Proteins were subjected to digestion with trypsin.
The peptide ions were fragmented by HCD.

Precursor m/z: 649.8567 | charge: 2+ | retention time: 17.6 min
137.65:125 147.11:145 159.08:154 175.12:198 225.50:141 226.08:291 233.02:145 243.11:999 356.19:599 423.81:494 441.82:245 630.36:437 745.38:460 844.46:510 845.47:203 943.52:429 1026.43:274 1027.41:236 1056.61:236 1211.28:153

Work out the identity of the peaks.
147.11 [y1], 630.36 [y7], 745.38 [y8], 844.46 [y9], 943.52 [y10], 1056.61 [y11], 243.11 [b2], 356.19 [b3], 226.08 [b2-NH3]

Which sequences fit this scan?
NQLVVDGPSKGGK (high, 99%)